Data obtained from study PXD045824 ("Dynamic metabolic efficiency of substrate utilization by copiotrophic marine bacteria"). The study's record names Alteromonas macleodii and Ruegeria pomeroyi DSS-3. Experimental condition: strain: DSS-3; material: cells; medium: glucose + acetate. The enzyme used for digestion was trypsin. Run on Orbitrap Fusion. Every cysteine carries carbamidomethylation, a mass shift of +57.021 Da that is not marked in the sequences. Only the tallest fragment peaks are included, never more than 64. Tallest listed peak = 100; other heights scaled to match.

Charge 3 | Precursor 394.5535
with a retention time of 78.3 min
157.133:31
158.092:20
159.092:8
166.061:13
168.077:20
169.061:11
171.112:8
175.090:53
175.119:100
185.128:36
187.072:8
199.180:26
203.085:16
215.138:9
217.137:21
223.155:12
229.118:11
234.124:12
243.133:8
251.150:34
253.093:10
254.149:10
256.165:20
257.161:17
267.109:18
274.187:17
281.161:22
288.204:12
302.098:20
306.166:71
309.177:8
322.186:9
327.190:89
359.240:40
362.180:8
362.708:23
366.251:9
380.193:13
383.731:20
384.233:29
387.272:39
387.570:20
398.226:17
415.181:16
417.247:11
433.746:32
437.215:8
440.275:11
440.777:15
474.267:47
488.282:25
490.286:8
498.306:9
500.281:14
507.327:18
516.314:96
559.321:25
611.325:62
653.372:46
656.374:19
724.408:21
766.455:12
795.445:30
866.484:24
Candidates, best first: {"AMIAALHDALR": 0.99}
Molecular formula: C51H88N16O14S
Theoretical neutral mass: 1180.6387 Da
Cleavages seen: 9 of 10
Protein's organism: Ruegeria pomeroyi
Precursor neutral mass: 1180.639 Da
What each peak is:
mz,ion
158.092,y1-NH3
175.090,a2
175.119,y1
203.085,b2
256.165,internal-IAA
288.204,y2
306.166,y5++
322.186,internal-ALH
359.240,y3
362.708,y6++
398.226,y7++
433.746,y8++
437.215,internal-ALHD
474.267,y4
490.286,y9++
611.325,y5
724.408,y6
795.445,y7
866.484,y8
Probably mixed in: IDADLPAAIER [z=3] - b2 229.118, b4 415.181, y3 417.247, y4 488.282, y5 559.321, y6 656.374